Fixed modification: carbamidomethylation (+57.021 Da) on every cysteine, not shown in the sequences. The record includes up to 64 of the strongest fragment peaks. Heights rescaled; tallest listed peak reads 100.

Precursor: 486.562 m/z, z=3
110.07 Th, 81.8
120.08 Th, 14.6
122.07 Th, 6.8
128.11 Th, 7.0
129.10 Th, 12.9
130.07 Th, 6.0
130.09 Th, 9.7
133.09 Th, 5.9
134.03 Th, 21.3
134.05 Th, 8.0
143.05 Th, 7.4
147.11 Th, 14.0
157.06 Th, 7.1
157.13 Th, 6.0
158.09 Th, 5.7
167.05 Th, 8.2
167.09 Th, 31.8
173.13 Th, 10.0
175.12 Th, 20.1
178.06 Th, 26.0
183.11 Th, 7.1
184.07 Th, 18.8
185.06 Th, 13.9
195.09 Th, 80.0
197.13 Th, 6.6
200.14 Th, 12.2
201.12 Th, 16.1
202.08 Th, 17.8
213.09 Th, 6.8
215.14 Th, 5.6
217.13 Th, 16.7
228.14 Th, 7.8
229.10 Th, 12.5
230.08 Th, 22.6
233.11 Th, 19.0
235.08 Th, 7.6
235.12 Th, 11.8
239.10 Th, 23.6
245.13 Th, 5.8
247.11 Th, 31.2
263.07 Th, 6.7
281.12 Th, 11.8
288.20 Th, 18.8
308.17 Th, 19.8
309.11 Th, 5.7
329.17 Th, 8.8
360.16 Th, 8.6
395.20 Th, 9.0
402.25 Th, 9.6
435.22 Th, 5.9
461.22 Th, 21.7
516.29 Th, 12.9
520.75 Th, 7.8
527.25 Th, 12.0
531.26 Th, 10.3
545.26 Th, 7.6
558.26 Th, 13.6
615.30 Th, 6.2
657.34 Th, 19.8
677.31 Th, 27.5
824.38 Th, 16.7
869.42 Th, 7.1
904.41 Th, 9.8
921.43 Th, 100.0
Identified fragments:
y7: 921.43
H immonium: 110.07
y5: 677.31
b2: 230.08
y7(2+): 461.22
y1: 175.12
internal-LGH: 308.17
y2: 288.20
a2: 202.08
y6: 824.38
F immonium: 120.08
y9(2+): 558.26
y7-NH3: 904.41
y3: 402.25
y1-NH3: 158.09
Candidates, best first:
* NDLGHPFCN(+0.98)NLR [80%]
* NDLGHPFCNN(+0.98)LR [20%]
The fragments leave the site open.
Protein: Glycogen debranching enzyme (AGL, P35573) | Protein's organism: Homo sapiens | Precursor neutral mass: 1456.664 Da

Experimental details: Source organism: Homo sapiens. The sample: method: Q Exactive, LC-MS/MS. Digestion: trypsin. Fragmentation used: HCD.